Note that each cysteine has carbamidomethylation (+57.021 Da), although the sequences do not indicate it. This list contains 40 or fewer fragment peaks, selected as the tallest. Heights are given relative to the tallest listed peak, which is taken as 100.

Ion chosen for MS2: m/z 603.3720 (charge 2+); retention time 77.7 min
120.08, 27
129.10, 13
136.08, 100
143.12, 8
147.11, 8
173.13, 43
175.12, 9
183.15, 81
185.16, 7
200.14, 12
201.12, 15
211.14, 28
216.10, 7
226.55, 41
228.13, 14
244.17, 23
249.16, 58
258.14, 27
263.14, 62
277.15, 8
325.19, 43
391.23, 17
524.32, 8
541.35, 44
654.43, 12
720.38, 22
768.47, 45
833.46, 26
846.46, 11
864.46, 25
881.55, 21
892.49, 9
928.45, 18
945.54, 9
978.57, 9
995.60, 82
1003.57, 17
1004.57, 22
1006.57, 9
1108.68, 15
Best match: PININIPVGLR (secure)
Modified residues: none; Molecular formula: C55H96N16O14; Matched intensity: 38%; Bond coverage: 7 of 10; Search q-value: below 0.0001; Protein match: K+ transport system, NAD-binding component (Ferpe_1954, H9UER0); Termini: one end was not made by the enzyme; Stretches of unproven order: P7-L10
Fragment annotation: 175.12 = y1+ | 541.35 = y5+ | 654.43 = y6+ | 768.47 = y7+ | 881.55 = y8+ | 995.60 = y9+ | 1108.68 = y10+ | 211.14 = b2+ | 325.19 = b3+ | 524.32 = y5-NH3+ | 978.57 = y9-NH3+ | 183.15 = a2+

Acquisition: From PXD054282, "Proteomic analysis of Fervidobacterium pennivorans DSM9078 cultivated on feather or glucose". Source species: Fervidobacterium pennivorans DSM 9078. Proteins were extracted by bead-beating, briefly run into SDS-PAGE as a single band, alkylated and digested with trypsin. Peptides were analysed on an Orbitrap Exploris 480 in data-dependent mode and quantified by spectral counting. Recorded for this sample: strain: DSM 9078; genome: CP003260. Protease used: trypsin. These spectra were measured on Orbitrap Exploris 480.